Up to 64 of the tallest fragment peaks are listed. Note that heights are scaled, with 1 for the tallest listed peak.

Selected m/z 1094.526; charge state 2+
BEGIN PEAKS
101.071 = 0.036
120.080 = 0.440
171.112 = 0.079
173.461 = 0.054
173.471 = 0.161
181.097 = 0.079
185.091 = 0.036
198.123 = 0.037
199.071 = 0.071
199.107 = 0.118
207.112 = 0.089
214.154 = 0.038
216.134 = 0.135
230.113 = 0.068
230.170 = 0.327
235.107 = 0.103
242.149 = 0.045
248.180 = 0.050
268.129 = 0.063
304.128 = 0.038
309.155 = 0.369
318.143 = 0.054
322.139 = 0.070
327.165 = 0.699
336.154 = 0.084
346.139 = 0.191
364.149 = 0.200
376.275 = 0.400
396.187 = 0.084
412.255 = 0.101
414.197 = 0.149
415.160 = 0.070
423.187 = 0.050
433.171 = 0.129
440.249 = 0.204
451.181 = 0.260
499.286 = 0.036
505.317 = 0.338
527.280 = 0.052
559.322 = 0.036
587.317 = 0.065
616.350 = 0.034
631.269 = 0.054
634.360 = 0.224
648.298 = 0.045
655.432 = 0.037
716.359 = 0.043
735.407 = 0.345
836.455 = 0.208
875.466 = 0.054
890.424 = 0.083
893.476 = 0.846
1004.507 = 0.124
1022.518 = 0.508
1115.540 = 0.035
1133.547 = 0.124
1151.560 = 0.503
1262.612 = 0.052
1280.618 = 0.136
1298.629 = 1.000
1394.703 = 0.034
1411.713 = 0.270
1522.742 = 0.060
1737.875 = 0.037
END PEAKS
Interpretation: (ac)-SSFSPTQIFEEGTTEEK(tmt) (almost certain)
PTMs: acetylation on the N-terminus and a TMT 6/10/11-plex tag on K17
Elemental formula: C93[13C]4H147N20[15N]O36
Calculated mass: 2187.0422 Da
Backbone bonds with an ion: 12 of 16
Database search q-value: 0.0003
From protein: T-complex protein 1 subunit beta (CTHT_0000220, G0RXS5)
Residues: 2-18
Order taken from the database: S1-F3, P5-Q7
Ion assignments: [(376.28, "y1+"), (505.32, "y2+"), (634.36, "y3+"), (735.41, "y4+"), (836.46, "y5+"), (893.48, "y6+"), (1022.52, "y7+"), (1151.56, "y8+"), (1298.63, "y9+"), (1411.71, "y10+"), (1737.88, "y13+"), (364.15, "b3+"), (451.18, "b4+"), (890.42, "b8+"), (616.35, "y3-H2O+"), (875.47, "y6-H2O+"), (1004.51, "y7-H2O+"), (1133.55, "y8-H2O+"), (1280.62, "y9-H2O+"), (1522.74, "y11-NH3+"), (199.07, "b2-H2O+"), (346.14, "b3-H2O+"), (433.17, "b4-H2O+"), (631.27, "b6-H2O+"), (336.15, "a3+"), (423.19, "a4+"), (171.11, "int(PT-CO)"), (181.10, "int(PT-H2O)"), (185.09, "int(SP)"), (199.11, "int(PT)"), (207.11, "int(SF-CO)"), (214.15, "int(QI-CO)"), (230.11, "int(TQ)"), (235.11, "int(SF)"), (242.15, "int(QI)"), (304.13, "int(SFS-H2O)"), (309.16, "int(PTQ-H2O)"), (322.14, "int(SFS)"), (327.17, "int(PTQ)"), (414.20, "int(SPTQ)"), (440.25, "int(PTQI)"), (587.32, "int(PTQIF)"), (716.36, "int(PTQIFE)"), (101.07, "Imm-Q"), (120.08, "Imm-F"), (230.17, "whole tag")]

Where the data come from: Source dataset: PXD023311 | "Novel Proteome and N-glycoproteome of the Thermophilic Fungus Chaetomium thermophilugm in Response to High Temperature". Species of origin: Thermochaetoides thermophila. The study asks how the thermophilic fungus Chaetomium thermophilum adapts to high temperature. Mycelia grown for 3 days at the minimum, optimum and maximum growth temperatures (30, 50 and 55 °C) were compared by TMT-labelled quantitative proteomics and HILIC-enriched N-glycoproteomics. Sample conditions: strain: CGMCC 3.17990; material: mycelium; medium: CCM medium; time: 3 days growth; temperature: 30, 50 and 55 °C mixed in one TMT set; fraction: 1. The sample was digested using trypsin. Precursors were fragmented using HCD; instrument: Q Exactive Plus.